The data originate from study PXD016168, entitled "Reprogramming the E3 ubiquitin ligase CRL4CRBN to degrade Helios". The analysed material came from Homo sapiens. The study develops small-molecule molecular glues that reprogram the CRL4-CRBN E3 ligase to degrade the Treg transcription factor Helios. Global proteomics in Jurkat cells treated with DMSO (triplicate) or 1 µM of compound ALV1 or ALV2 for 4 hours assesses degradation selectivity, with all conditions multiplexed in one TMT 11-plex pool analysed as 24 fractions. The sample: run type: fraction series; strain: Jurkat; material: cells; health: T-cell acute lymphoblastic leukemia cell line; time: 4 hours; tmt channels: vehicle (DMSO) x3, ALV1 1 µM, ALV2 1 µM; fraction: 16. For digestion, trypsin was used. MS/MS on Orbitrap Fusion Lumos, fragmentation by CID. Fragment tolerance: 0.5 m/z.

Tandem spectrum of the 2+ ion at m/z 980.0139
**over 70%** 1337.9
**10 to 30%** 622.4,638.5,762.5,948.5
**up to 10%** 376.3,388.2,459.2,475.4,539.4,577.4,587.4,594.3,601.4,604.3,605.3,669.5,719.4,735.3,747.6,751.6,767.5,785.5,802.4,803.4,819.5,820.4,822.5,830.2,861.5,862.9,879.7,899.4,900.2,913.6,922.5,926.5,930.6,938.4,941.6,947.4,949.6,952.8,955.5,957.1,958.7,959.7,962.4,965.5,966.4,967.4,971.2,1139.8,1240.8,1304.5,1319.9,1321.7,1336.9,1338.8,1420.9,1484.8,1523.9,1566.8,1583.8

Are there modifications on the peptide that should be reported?
Yes: a TMT 6/10/11-plex tag on K14.

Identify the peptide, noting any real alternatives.
AYSNWPTYPQLYVK[TMT6plex] (99%)

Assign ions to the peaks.
376.3  y1+
475.4  y2+
594.3  a5+
604.3  b5-H2O+
605.3  b5-NH3+
622.4  b5+
638.5  y3+
669.5  y9++
719.4  b6+
751.6  y4+
762.5  y10++
802.4  b7-H2O+
803.4  b7-NH3+
819.5  y11++
820.4  b7+
879.7  y5+
955.5  a8+
958.7  y6-H2O+
965.5  b8-H2O+
966.4  b8-NH3+
967.4  b8-NH3+ iso1
971.2  p-H2O++
1139.8  y7+
1240.8  y8+
1319.9  y9-H2O+
1321.7  b11+
1337.9  y9+
1338.8  y9+ iso1
1484.8  b12+
1523.9  y10+
1566.8  b13-NH3+
1583.8  b13+